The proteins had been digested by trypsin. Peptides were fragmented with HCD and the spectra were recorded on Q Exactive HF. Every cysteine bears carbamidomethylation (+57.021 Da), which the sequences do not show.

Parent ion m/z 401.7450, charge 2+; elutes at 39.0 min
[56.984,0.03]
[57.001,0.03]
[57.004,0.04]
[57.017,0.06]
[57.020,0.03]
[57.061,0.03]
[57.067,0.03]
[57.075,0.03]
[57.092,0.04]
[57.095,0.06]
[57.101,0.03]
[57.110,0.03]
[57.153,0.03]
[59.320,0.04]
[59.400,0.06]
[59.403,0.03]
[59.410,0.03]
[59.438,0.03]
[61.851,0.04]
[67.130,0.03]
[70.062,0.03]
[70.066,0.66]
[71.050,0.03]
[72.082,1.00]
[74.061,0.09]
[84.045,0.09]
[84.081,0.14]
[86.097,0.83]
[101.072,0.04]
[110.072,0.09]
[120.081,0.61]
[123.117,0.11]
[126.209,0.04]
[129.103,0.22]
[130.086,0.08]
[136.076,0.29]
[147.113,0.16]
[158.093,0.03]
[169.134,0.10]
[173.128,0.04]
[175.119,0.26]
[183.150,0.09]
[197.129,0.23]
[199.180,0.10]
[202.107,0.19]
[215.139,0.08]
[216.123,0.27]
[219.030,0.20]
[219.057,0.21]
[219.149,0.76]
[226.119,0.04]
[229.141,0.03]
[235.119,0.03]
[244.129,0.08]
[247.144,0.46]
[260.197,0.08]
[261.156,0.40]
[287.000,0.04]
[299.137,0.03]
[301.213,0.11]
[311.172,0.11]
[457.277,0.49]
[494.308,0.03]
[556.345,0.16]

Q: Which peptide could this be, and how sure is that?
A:
- VFVPVNK (0.85)
- something else (0.15)

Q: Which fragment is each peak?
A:
ion	m/z
Imm-P	70.066
Imm-V	72.082
Imm-K-NH3	84.081
Imm-F	120.081
y1-H2O	129.103
y1-NH3	130.086
y1	147.113
int(VP-CO)	169.134
int(VP)	197.129
a2	219.149
y4(2+)	229.141
y2-NH3	244.129
b2	247.144
y2	261.156
int(PVN)	311.172
y4	457.277
y5	556.345